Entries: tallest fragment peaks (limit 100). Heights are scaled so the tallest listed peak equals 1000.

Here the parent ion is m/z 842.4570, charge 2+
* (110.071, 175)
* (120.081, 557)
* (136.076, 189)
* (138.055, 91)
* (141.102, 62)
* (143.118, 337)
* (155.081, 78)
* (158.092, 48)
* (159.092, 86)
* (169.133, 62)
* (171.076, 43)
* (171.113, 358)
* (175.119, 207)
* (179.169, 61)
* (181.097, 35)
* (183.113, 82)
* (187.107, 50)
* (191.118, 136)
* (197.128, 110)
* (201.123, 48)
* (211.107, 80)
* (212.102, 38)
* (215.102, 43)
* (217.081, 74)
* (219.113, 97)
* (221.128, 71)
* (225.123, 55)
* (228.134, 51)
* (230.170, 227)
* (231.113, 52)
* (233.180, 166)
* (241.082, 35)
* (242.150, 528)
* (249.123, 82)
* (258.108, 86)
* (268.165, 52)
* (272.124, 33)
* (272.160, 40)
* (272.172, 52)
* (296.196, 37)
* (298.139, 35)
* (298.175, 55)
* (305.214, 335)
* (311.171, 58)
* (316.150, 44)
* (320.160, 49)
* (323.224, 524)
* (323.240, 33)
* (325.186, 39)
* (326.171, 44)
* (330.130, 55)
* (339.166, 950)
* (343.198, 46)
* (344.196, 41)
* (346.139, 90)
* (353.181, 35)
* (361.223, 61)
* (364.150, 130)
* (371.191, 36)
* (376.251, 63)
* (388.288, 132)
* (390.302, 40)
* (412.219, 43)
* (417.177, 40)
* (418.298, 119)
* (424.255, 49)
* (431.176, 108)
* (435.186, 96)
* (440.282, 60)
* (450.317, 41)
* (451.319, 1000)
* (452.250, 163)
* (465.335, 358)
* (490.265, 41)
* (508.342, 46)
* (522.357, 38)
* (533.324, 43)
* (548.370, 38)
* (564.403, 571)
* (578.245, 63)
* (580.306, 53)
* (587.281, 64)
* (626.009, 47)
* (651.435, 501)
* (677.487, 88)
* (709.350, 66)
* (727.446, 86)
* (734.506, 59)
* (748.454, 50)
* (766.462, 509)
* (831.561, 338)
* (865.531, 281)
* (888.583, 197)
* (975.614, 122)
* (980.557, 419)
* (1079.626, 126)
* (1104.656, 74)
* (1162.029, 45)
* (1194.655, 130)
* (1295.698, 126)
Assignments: y1 at 451.32, y2 at 564.40, immonium F at 120.08, b3 at 242.15, y4 at 766.46, y3 at 651.44, y6 at 980.56, b2 at 171.11, a2 at 143.12, tag ion at 305.21, y5 at 865.53, int AF-28 at 191.12, y8 at 1194.66, int FTD at 364.15, y7 at 1079.63, y9 at 1295.70, int TDVD at 431.18, int AF at 219.11, int AFTD at 435.19, int FTD-18 at 346.14, int FT at 249.12, int SI-18 at 183.11, int TD at 217.08, int FT-28 at 221.13, b6-18 at 587.28, int DVD at 330.13, int FT-18 at 231.11, y4-18 at 748.45, int DV-28 at 187.11, int AFT at 320.16, int SI at 201.12, int TDV at 316.15, int DV at 215.10, b5 at 490.27, int TDV-18 at 298.14
Peptide candidates:
- GLAFTDVDVDSIK[TMTpro] 0.99
Modifications: a TMTpro tag on K13 | Elemental formula: C69[13C]7H123N15[15N]2O25 | Share of listed intensity explained: 52% | Bonds covered: 11 of 12 | Organism: Homo sapiens | Observed mass: 1682.899 Da | Order not fixed by the main ion series: G1-L2

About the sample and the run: The biological source of the sample is Homo sapiens. For digestion, trypsin was used. The peptide ions were fragmented by HCD; the mass spectrometer was Orbitrap Exploris 480.